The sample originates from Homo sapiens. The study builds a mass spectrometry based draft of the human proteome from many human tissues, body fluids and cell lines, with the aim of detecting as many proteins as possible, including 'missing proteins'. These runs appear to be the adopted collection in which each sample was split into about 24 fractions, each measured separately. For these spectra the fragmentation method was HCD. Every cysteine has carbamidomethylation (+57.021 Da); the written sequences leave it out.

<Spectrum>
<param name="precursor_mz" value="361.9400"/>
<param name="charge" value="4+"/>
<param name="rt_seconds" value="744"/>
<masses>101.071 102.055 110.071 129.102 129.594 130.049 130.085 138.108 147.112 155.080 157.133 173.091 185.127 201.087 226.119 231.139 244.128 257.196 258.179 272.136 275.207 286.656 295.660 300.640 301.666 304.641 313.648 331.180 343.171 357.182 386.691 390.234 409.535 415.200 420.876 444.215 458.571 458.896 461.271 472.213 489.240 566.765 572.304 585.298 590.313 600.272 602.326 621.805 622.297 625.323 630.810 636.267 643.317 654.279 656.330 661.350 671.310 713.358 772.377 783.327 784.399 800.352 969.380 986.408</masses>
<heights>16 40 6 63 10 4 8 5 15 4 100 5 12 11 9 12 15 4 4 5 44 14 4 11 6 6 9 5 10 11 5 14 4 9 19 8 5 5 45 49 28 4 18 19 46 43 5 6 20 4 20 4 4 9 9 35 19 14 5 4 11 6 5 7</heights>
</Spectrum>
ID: AIDRAEQAEADKK (50%) / ALDRAEQAEADKK (50%)
Observed mass: 1443.731 Da
Fragment ions (best match): 157.133 a2, 129.102 y1-H2O, 472.213 internal DRAE, 590.313 y5, 461.271 y4, 275.207 y2, 102.055 Imm-E, 661.350 y6, 622.297 y11-NH3++, 630.810 y11++, 420.876 y11+++, 572.304 y5-H2O, 101.071 Imm-Q, 244.128 internal DK, 147.112 y1, 390.234 y3, 286.656 y5-H2O++, 185.127 b2, 231.139 y4++, 784.399 b7, 201.087 internal AE, 129.594 y2-NH3++, 343.171 internal DRA, 656.330 b6, 130.085 y1-NH3, 621.805 y11-H2O++, 331.180 y6++, 386.691 y7-NH3++, 772.377 y7-NH3, 138.108 y2++, 173.091 internal AE-CO, 272.136 internal DR, 458.571 y12+++, 257.196 y2-H2O, 295.660 y5++, 258.179 y2-NH3